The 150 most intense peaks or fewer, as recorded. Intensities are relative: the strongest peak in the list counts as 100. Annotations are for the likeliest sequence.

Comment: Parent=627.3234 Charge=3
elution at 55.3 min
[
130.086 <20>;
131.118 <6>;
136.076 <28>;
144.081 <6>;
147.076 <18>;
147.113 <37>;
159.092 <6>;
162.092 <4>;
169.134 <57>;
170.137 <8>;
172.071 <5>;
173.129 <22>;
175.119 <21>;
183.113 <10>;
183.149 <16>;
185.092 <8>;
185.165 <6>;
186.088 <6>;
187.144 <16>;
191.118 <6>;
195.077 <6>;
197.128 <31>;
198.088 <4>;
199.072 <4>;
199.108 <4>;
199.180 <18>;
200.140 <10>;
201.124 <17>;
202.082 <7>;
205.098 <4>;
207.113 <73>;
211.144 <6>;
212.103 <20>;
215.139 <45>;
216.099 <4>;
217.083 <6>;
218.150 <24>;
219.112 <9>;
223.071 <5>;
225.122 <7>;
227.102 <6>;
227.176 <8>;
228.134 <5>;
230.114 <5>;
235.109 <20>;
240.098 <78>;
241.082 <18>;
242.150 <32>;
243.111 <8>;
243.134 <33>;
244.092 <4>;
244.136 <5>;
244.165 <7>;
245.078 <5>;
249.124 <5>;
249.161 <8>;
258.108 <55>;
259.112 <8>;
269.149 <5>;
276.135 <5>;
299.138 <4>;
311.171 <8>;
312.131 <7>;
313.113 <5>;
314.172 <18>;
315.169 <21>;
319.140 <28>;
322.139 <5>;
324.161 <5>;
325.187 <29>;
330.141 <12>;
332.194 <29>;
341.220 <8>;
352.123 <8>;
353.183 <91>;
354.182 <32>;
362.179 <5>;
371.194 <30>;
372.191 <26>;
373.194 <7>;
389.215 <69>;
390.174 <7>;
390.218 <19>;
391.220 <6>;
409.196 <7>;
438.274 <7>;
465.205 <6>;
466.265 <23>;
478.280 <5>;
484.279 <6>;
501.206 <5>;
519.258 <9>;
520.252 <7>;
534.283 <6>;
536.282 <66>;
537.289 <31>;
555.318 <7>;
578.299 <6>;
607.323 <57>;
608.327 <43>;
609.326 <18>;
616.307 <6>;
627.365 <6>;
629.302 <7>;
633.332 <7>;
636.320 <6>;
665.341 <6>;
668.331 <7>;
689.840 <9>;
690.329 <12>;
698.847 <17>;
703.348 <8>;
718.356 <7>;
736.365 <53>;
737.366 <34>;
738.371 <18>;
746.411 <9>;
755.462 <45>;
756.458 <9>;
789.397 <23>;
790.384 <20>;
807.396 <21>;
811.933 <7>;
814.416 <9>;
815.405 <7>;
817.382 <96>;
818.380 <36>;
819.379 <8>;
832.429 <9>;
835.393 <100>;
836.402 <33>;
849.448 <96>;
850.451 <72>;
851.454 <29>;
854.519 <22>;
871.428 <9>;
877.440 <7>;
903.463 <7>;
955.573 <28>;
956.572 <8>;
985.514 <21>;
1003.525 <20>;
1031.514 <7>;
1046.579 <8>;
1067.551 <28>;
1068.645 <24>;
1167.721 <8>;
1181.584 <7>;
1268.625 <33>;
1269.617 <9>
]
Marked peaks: nothing assigned
First choice: unknown

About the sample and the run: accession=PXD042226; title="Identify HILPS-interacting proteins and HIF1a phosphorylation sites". Derived from Homo sapiens. The sample: material: in vitro kinase reaction (recombinant GST-HIF1a); treatment: kinase: PLK1 K82R (kinase-dead control). Cleavage enzyme: trypsin. Fragmentation was carried out by HCD, with Q Exactive as the instrument.